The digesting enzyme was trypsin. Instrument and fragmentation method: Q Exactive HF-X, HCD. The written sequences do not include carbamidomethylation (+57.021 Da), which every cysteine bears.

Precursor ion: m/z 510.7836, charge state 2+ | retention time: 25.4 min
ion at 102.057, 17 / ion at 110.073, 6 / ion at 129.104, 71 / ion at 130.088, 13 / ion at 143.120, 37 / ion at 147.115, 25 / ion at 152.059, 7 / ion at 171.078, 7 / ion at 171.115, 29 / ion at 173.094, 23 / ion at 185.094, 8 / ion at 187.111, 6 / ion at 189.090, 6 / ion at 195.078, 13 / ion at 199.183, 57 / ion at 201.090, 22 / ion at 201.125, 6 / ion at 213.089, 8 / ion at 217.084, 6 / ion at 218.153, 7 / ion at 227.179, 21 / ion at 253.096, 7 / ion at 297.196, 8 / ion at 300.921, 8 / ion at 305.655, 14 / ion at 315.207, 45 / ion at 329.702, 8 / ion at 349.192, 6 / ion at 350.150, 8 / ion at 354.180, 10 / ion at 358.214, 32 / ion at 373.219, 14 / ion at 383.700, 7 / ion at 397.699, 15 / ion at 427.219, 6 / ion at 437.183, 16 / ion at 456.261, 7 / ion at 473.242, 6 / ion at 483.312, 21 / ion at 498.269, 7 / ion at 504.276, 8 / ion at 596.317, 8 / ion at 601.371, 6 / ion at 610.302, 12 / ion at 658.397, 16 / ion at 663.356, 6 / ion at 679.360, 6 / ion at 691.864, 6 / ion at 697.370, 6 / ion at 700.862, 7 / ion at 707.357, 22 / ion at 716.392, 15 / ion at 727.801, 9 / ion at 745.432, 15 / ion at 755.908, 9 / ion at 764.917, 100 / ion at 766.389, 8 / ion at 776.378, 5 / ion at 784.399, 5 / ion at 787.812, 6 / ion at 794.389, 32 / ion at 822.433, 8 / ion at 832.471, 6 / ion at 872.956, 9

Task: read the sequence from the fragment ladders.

Precursor m/z = 510.7836, charge = 2+, neutral mass = 1019.553 Da.

y ions in order from the C-terminus, measured from water plus a proton (19.018):
y1 147.115: +128.097 = K
y3 358.214: +211.099 = possibly N + P
y4 473.242: +115.028 = D
y5 610.302: +137.060 = H
y6 707.357: +97.055 = P
y7 794.389: +87.032 = S
Gap between the last y ion and the whole peptide (MH+): 226.17 = perhaps L/I + L/I

Here is the b series, read from the N-terminus and starting from a proton (1.007):
b2 227.179: +226.172 = perhaps L/I + L/I
b? 663.356: +436.177 = a stretch that the mass alone does not identify
Final b -> MH+ less water: 339.19 = a stretch that the mass alone does not identify

The steps fix (226.172 Da)SPHD(211.099 Da)K, where a mass stands for residues that they leave open.

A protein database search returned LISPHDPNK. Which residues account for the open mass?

- LI: calculated 226.168, observed 226.172
- PN: calculated 211.096, observed 211.099
Whole peptide: calculated 1019.540 Da, measured 1019.553.

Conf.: secure, 99%
Identified fragments: 110.073 Imm-H; 129.104 y1-H2O; 130.088 y1-NH3; 147.115 y1; 199.183 a2; 227.179 b2; 305.655 y5 2+; 350.150 internal PHD; 354.180 y6 2+; 358.214 y3; 397.699 y7 2+; 437.183 internal SPHD; 473.242 y4; 610.302 y5; 663.356 b6; 707.357 y6; 776.378 y7-H2O; 794.389 y7
Probable co-eluting peptide: VAETDPGIRGDTSSGGTKPAK [z=4] - 171.115 b2; 218.153 y2; 315.207 y3; 601.371 y6; 658.397 y7; 745.432 y8